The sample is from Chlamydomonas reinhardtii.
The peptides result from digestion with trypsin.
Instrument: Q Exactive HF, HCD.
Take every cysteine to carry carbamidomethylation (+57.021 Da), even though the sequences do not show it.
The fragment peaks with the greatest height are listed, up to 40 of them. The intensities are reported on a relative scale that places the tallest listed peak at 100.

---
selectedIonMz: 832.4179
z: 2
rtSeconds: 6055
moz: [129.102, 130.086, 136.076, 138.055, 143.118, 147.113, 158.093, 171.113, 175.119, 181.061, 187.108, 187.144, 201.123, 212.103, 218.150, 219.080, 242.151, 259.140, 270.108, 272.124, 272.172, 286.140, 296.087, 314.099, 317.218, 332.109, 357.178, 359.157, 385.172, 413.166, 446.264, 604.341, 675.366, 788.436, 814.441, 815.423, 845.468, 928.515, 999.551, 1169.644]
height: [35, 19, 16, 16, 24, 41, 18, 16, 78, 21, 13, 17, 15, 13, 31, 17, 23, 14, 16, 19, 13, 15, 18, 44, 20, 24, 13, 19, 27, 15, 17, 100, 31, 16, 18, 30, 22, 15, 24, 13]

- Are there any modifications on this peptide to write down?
  Yes, this peptide has oxidation on M8.

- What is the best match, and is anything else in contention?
  ESDVGLAM[+15.9949]GIAGTEVAK
ID confidence: confident

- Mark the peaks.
  314.10  b3-H2O+
147.11  y1+
129.10  y1-H2O+
675.37  y7+
218.15  y2+
143.12  int GL-CO
999.55  y11-CH4SO+
332.11  b3+
242.15  int GLA
845.47  y9+
317.22  y3+
272.12  int DVG
130.09  y1-NH3+
359.16  int SDVG
446.26  y4+
219.08  int AM[+15.9949]
171.11  int GL
201.12  y2-NH3+
413.17  b4-H2O+
928.52  y10-CH4SO+
1169.64  y13-CH4SO+

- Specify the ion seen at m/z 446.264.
  m/z 446.264 is due to y4+, that is, the last 4 residues (EVAK), charge 1+.